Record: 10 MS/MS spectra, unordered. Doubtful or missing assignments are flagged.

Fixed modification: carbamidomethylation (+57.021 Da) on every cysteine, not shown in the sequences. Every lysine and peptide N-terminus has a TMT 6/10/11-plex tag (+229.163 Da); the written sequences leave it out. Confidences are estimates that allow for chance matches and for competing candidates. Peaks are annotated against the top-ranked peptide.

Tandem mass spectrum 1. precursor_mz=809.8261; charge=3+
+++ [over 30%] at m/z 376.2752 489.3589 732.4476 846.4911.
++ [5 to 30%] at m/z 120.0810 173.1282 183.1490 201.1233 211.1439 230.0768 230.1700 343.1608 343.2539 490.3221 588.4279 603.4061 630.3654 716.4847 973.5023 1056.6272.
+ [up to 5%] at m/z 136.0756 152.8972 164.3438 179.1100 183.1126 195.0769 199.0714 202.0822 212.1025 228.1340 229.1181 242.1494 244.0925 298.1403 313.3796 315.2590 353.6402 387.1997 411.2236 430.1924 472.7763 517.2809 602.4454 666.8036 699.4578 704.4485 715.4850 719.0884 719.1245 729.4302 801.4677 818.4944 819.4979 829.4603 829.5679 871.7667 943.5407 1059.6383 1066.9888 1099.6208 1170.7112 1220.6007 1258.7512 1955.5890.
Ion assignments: y1 +K at 376.2752, y2 +L at 489.3589, y3 +V at 588.4279, y4 +Q at 716.4847, y5 +L at 829.5679, y9 at 1258.7512, b1 +L at 343.2539, b2 +F at 490.3221, b3 +L at 603.4061, b4 +E at 732.4476, b5 +N at 846.4911, b6 +P at 943.5407, b7 +I at 1056.6272, y4-NH3 at 699.4578, b5-NH3 at 829.4603, a1 at 315.2590, a4 at 704.4485, a5 at 818.4944, internal LS-CO at 173.1282, internal LS-H2O at 183.1126, internal PI-CO at 183.1490, internal LS at 201.1233, internal ND-CO at 202.0822, internal PI at 211.1439, internal NP at 212.1025, internal LN at 228.1340, internal DL at 229.1181, internal ND at 230.0768, internal LQ at 242.1494, internal EN at 244.0925, internal LND at 343.1608, internal SLND at 430.1924, F immonium at 120.0810, tag ion at 230.1700
Peptide call: LFLENPILSLNDLQVLK (prob. 99%)
Modifications: only the fixed ones; Precursor mass error: +0.4 ppm

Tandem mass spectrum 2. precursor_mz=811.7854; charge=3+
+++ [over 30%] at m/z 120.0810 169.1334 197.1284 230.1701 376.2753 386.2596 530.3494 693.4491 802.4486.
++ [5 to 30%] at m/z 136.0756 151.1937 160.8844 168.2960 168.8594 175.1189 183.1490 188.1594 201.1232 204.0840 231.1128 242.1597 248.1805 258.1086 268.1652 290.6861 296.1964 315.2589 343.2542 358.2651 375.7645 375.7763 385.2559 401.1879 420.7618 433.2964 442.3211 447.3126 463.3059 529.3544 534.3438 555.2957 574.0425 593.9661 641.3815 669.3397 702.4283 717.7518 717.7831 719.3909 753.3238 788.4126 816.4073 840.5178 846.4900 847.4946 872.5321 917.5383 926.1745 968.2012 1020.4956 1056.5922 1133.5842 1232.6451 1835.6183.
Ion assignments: y1 +K at 376.2753, y2 +G at 433.2964, y3 +P at 530.3494, b2 +GV at 386.2596, b5 +PPL at 693.4491, b6 +F at 840.5178, b8 +TD at 1056.5922, y4-NH3 at 641.3815, y12-H2O²⁺ at 788.4126, a2 at 358.2651, internal VP-CO at 169.1334, internal VP at 197.1284, internal SL at 201.1232, F immonium at 120.0810, Y immonium at 136.0756, tag ion at 230.1701
Peptide call: GVPPLFTDLQSLYDQPGK (prob. 90%)
Modifications: only the fixed ones; Precursor mass error: -0.5 ppm

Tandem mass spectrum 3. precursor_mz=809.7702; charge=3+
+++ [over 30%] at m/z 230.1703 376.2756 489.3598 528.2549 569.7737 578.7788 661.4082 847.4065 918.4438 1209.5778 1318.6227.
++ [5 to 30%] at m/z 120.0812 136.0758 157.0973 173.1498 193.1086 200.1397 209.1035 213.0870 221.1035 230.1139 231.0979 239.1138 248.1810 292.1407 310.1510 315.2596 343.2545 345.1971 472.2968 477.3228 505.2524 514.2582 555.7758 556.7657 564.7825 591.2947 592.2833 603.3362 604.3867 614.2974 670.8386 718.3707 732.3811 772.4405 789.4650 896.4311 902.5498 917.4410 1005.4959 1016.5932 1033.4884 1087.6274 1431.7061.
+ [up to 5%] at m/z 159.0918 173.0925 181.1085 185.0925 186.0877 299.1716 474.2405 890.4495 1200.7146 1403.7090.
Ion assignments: y1 +K at 376.2756, y2 +L at 489.3598, y3 +D at 604.3867, y4 +G at 661.4082, y5 +Q at 789.4650, y6 +L at 902.5498, y7 +N at 1016.5932, y8 +A at 1087.6274, y9 +L at 1200.7146, b1 +I at 343.2545, b2 +E at 472.2968, b3 +M at 603.3362, b4 +E at 732.3811, b5 +D at 847.4065, b6 +A at 918.4438, b7²⁺ +H at 528.2549, b8²⁺ +T at 578.7788, b9²⁺ +A at 614.2974, b10²⁺ +L at 670.8386, y5-NH3 at 772.4405, b8-H2O²⁺ at 569.7737, b9-H2O at 1209.5778, a1 at 315.2596, a6 at 890.4495, internal TA at 173.0925, internal AH-CO at 181.1085, internal AN at 186.0877, internal AH at 209.1035, internal HT-H2O at 221.1035, internal HT at 239.1138, internal AHT-H2O at 292.1407, internal LAN at 299.1716, internal AHT at 310.1510, tag ion at 230.1703
Peptide call: IEMEDAHTALANLQGDLK (prob. 99%)
Modifications: only the fixed ones; Precursor mass error: +0.3 ppm

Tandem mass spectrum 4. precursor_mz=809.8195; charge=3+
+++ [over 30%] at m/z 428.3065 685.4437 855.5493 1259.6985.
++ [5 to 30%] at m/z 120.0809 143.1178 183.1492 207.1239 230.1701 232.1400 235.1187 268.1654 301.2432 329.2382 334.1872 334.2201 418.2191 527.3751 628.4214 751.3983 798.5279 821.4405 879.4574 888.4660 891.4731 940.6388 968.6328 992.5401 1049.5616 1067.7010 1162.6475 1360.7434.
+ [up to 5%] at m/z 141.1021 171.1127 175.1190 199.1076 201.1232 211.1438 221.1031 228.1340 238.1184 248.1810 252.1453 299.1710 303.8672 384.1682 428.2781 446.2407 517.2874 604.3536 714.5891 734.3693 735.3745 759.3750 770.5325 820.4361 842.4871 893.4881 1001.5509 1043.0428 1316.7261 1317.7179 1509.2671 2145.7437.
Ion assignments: y1 +R at 175.1190, b1 +V at 329.2382, b2 +V at 428.3065, b3 +V at 527.3751, b4 +T at 628.4214, b5 +G at 685.4437, a1 at 301.2432, internal GLG at 228.1340, internal PLG at 268.1654, internal GLGA at 299.1710, internal PHV at 334.1872, tag ion at 230.1701
Peptide call: VVVTGVGLVTPLGLGAPHVWAR (prob. 90%)
Modifications: only the fixed ones; Precursor mass error: +0.1 ppm

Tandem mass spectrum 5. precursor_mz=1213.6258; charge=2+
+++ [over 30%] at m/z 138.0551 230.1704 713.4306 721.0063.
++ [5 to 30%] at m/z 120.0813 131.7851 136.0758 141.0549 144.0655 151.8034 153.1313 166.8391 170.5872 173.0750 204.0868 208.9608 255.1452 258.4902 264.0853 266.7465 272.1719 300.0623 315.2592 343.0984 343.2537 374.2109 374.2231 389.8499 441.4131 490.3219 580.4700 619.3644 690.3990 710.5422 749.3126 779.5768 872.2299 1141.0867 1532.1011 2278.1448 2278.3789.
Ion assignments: y2 +PR at 272.1719, y6 at 713.4306, b1 +L at 343.2537, b2 +F at 490.3219, b3 +E at 619.3644, b4 +A at 690.3990, y2-NH3 at 255.1452, a1 at 315.2592, F immonium at 120.0813, tag ion at 230.1704
Peptide call: LFEAEEQDLFFDLQSLPR (prob. 90%)
Modifications: only the fixed ones; Precursor mass error: +0.1 ppm

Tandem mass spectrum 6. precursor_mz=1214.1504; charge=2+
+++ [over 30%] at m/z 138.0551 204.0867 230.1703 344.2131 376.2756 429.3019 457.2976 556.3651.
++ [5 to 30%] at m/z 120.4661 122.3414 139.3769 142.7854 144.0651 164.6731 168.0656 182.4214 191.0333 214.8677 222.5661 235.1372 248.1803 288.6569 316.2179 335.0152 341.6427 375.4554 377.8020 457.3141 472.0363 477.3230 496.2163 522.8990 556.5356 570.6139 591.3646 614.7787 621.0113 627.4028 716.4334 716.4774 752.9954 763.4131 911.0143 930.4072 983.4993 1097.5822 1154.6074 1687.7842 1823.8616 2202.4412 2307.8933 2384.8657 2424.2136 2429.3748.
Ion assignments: y1 +K at 376.2756, y2 +T at 477.3230, y3 +N at 591.3646, y5 +GD at 763.4131, y7 +GY at 983.4993, b1 +N at 344.2131, b2 +I at 457.2976, b3 +V at 556.3651, b4 +A at 627.4028, a1 at 316.2179, a2 at 429.3019, tag ion at 230.1703
Peptide call: NIVATGAGFVDGLGYGDNTK (prob. 90%)
Modifications: only the fixed ones; Precursor mass error: +0.6 ppm

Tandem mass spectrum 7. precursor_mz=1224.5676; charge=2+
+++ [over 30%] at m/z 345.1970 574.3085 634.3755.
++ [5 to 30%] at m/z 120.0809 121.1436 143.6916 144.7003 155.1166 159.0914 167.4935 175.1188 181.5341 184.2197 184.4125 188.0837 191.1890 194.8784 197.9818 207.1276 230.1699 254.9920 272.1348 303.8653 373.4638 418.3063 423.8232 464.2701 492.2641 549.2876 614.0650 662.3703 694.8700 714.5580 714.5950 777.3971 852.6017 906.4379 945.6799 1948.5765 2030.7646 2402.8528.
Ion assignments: y1 +R at 175.1188, y5 at 574.3085, b1 +D at 345.1970, b2 +F at 492.2641, b3 +G at 549.2876, b4 +I at 662.3703, b5 +D at 777.3971, b6 +E at 906.4379, y3-NH3 at 272.1348, a2 at 464.2701, a4 at 634.3755, F immonium at 120.0809, W immonium at 159.0914, tag ion at 230.1699
Peptide call: DFGIDEANMFGFWDWVGGR (prob. 90%)
Modifications: only the fixed ones; Precursor mass error: -0.0 ppm

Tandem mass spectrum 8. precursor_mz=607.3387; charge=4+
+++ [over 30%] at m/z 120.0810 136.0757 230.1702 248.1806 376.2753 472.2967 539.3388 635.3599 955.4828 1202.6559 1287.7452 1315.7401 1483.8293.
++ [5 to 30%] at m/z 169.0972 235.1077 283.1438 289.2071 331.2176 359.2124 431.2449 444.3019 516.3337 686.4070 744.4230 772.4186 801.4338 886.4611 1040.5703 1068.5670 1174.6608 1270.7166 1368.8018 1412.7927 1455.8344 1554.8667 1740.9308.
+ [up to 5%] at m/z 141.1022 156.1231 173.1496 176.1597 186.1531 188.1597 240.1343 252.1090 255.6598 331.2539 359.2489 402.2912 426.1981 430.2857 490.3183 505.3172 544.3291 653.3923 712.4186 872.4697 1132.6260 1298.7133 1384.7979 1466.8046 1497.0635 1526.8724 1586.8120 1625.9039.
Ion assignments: y7 at 772.4186, b1 +T at 331.2176, b2 +V at 430.2857, b3 +N at 544.3291, b11 at 1384.7979, b12 +V at 1483.8293, b18²⁺ at 1040.5703, b12-NH3 at 1466.8046, a2 at 402.2912, a3 at 516.3337, tag ion at 230.1702
Peptide call: TVNGGLLENRTVNGVVLNGDR (prob. 50%); or something else (prob. 50%)

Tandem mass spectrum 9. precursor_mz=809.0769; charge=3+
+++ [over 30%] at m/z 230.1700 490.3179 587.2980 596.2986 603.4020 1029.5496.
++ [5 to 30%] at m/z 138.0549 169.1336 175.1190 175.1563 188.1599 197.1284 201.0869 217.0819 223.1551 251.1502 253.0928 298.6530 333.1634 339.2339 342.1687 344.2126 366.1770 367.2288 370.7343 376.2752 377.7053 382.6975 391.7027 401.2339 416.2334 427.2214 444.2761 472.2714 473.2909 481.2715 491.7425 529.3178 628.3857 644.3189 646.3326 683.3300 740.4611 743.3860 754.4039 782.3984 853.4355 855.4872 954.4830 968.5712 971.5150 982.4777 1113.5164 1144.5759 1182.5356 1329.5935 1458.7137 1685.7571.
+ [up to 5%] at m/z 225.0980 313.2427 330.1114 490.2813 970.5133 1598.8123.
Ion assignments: y1 +K at 376.2752, y2 +N at 490.3179, y3 +L at 603.4020, y4 +H at 740.4611, y4²⁺ at 370.7343, y5 +D at 855.4872, y6 +I at 968.5712, b4 at 683.3300, b4²⁺ at 342.1687, b5 +V at 782.3984, b5²⁺ at 391.7027, b6 +A at 853.4355, b6²⁺ at 427.2214, b7 +E at 982.4777, b7²⁺ at 491.7425, b8 +M at 1113.5164, b10 +SE at 1329.5935, b13 +QID at 1685.7571, y2-NH3 at 473.2909, b4-H2O²⁺ at 333.1634, b5-H2O²⁺ at 382.6975, b9-H2O at 1182.5356, a5 at 754.4039, a7 at 954.4830, internal AE at 201.0869, internal SE at 217.0819, internal HL-CO at 223.1551, internal DH-CO at 225.0980, internal HL at 251.1502, internal DH at 253.0928, internal IDH at 366.1770, tag ion at 230.1700
Peptide call: H(ox)NDAVAEMSEQIDHLNK (prob. 99%)
Modifications: oxidation on H1; Precursor mass error: -0.8 ppm

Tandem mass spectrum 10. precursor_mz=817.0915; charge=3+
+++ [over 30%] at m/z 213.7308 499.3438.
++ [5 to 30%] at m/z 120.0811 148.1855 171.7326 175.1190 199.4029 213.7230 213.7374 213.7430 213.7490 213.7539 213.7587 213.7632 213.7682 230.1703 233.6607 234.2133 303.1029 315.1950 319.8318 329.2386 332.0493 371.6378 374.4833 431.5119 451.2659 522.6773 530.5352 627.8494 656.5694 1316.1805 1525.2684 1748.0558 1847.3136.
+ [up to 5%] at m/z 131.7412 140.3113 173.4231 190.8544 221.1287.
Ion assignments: no ion series assigned
Peptide call: no reliable match

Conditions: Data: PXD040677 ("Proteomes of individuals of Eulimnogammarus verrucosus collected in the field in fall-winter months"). Experimental condition: organism: Eulimnogammarus verrucosus; material: whole body; setting: lake littoral, field collected. Enzymatic digestion was performed using trypsin. These spectra were measured on Q Exactive HF. Fragment m/z values are singly charged equivalents where a charge could be assigned, and as recorded otherwise.